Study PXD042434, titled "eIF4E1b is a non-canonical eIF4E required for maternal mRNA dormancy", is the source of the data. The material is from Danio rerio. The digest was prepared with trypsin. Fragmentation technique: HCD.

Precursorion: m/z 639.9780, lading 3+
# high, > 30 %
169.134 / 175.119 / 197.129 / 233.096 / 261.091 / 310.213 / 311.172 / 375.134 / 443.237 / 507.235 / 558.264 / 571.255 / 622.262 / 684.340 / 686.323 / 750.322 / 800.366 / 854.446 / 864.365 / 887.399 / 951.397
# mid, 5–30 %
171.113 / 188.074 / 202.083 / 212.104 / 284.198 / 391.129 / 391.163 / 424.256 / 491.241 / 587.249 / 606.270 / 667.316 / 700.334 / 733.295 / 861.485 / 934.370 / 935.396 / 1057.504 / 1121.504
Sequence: MENPVILGLSNQN[+0.9840]GQM[+15.9949]R
Certainty: high
Modifications: deamidation on N13 and oxidation on M16
Calculated mass: 1916.9084 Da
Error: +1.9 ppm
Explained intensity: 86%
Residues whose order the peaks leave open: M1-E2, P4-V5, G14-M16
Fragment assignments:
int. PV-CO: 169.134
int. LG: 171.113
y1: 175.119
int. PV: 197.129
int. SN: 202.083
int. NP: 212.104
a2: 233.096
b2: 261.091
int. ILG: 284.198
int. PVI: 310.213
int. NPV: 311.172
b3: 375.134
int. NPVI: 424.256
y4-CH4SO: 443.237
y4: 507.235
y5-CH4SO: 558.264
b5: 571.255
y5: 622.262
b6-NH3: 667.316
b6: 684.340
y6-CH4SO: 686.323
y6-NH3: 733.295
y6: 750.322
y7-CH4SO: 800.366
b8: 854.446
y7: 864.365
y8-CH4SO: 887.399
y8-NH3: 934.370
y8: 951.397
y10-CH4SO: 1057.504
y10: 1121.504